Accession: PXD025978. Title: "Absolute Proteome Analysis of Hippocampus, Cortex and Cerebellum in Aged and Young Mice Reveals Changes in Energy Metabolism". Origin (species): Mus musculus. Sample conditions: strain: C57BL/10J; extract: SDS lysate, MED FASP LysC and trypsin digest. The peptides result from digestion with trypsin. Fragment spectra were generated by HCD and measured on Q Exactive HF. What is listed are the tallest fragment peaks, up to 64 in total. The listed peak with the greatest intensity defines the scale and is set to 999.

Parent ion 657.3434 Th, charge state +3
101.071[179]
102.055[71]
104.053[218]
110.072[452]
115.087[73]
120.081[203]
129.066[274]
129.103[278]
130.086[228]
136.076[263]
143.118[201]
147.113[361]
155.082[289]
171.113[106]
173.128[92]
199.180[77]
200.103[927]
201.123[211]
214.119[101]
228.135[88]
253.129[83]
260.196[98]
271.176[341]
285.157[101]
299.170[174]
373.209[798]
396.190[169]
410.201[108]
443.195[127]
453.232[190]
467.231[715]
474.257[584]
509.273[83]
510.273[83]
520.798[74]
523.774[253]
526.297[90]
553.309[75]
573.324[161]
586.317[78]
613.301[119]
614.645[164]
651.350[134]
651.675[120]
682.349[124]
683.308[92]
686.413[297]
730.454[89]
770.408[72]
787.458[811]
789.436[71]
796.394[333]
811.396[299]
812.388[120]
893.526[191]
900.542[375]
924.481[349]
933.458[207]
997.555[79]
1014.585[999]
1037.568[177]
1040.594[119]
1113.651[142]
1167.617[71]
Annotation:
| m/z | ion |
|---|---|
| 467.231 | b8^2+ |
| 110.072 | H immonium |
| 147.113 | y1 |
| 924.481 | y7 |
| 796.394 | b7 |
| 811.396 | y6 |
| 129.103 | y1-H2O |
| 136.076 | Y immonium |
| 523.774 | b9^2+ |
| 130.086 | y1-NH3 |
| 933.458 | b8 |
| 101.071 | Q immonium |
| 1037.568 | y8 |
| 682.349 | y5 |
| 683.308 | b6 |
| 553.309 | y4 |
| 102.055 | E immonium |
Peptide call: [Gln->pyro-Glu]-QDTQRALHLLEEYRSK (secure, 99%)
Modifications: cyclisation to pyroglutamate on the N-terminus
Chemical formula: C85H136N26O28
Theoretical neutral mass: 1969.0017 Da
From protein: Disks large homolog 1 (Dlg1, Q811D0)
Residues: 6-21
Organism: Mus musculus
Further peaks fit a co-eluting peptide: GAAVNLTLVTPEK, charge 2, m/z 656.88; its peaks: b2 129.066, b3 200.103, b4 299.170, y3 373.209, y4 474.257, b6 526.297, y5 573.324, y6 686.413, y7 787.458, y8 900.542, y9 1014.585, y10 1113.651